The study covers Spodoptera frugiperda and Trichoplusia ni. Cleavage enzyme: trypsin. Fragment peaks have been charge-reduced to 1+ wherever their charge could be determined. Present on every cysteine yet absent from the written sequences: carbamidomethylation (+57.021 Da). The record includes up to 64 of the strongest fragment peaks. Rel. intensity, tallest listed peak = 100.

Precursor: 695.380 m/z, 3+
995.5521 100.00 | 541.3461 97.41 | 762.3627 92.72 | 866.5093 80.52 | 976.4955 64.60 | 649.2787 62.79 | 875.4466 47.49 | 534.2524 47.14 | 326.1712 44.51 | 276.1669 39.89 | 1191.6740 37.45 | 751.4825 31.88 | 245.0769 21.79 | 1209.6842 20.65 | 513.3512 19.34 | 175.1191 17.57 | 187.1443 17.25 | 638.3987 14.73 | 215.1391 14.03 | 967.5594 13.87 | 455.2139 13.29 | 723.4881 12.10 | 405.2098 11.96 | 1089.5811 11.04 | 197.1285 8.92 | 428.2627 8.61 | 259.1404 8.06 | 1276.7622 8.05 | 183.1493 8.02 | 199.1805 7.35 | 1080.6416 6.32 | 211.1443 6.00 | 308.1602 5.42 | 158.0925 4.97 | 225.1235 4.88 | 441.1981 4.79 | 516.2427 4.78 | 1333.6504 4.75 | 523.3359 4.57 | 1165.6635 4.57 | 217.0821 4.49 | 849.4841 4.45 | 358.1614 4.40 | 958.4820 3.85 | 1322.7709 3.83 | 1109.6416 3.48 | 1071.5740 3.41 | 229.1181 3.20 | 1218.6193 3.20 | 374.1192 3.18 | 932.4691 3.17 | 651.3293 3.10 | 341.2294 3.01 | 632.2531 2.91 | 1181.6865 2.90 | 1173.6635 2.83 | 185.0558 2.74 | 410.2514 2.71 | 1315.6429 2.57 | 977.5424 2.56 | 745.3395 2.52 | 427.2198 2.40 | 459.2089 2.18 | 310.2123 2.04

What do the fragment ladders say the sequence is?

A precursor at m/z 695.380 with charge 3+ means a neutral mass of 2083.118 Da.

y ladder from the C-terminus, baseline water + proton = 19.018:
y1 175.1191: +156.1013 = R
y2 276.1669: +101.0478 = T
y3 405.2098: +129.0429 = E
y4 534.2524: +129.0426 = E
y5 649.2787: +115.0263 = D
y6 762.3627: +113.0840 = L/I
y7 875.4466: +113.0839 = L/I
y8 976.4955: +101.0489 = T
y9 1089.5811: +113.0856 = L/I
y10 1218.6193: +129.0382 = E
y11 1333.6504: +115.0311 = D
Difference between MH+ and the last y ion: 750.48 = a gap, left open

Stepping through the b ions from the N-terminus, beginning from a proton (1.007):
b? 341.2294: +340.2221 = a gap, left open
b? 428.2627: +87.0333 = S
b? 541.3461: +113.0834 = L/I
b? 638.3987: +97.0526 = P
b? 751.4825: +113.0838 = L/I
b? 866.5093: +115.0268 = D
b? 995.5521: +129.0428 = E
b? 1209.6842: +214.1321 = perhaps L/I + T (order unknown)
b? 1322.7709: +113.0867 = L/I

The steps fix [340.2221 Da]SLPLDELTLLDEETR, where a mass stands for residues that they leave open. Mass does not tell L from I, so L stands for either.

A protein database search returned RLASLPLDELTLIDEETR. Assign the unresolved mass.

340.2221 = RLA (calculated 340.222)
Its calculated mass is 2083.116 Da, and the precursor gives 2083.118.

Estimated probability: 99%
Fragment matches: 158.0925 -> y1-17 | 175.1191 -> y1 | 183.1493 -> internal LP-28 | 187.1443 -> internal LT-28 | 197.1285 -> internal LT-18 | 211.1443 -> internal LP | 215.1391 -> internal LT | 217.0821 -> internal DE-28 | 229.1181 -> internal LD | 245.0769 -> internal DE | 259.1404 -> y2-17 | 276.1669 -> y2 | 326.1712 -> internal PLD | 341.2294 -> b3 | 358.1614 -> internal LDE | 374.1192 -> internal DEE | 405.2098 -> y3 | 410.2514 -> b4-18 | 428.2627 -> b4 | 455.2139 -> internal PLDE | 459.2089 -> internal DELT | 513.3512 -> a5 | 516.2427 -> y4-18 | 523.3359 -> b5-18 | 534.2524 -> y4 | 541.3461 -> b5 | 632.2531 -> y5-17 | 638.3987 -> b6 | 649.2787 -> y5 | 723.4881 -> a7 | 745.3395 -> y6-17 | 751.4825 -> b7 | 762.3627 -> y6 | 849.4841 -> b8-17 | 866.5093 -> b8 | 875.4466 -> y7 | 958.4820 -> y8-18 | 967.5594 -> a9 | 976.4955 -> y8 | 977.5424 -> b9-18 | 995.5521 -> b9 | 1071.5740 -> y9-18 | 1089.5811 -> y9 | 1181.6865 -> a11 | 1191.6740 -> b11-18 | 1209.6842 -> b11 | 1218.6193 -> y10 | 1315.6429 -> y11-18 | 1322.7709 -> b12 | 1333.6504 -> y11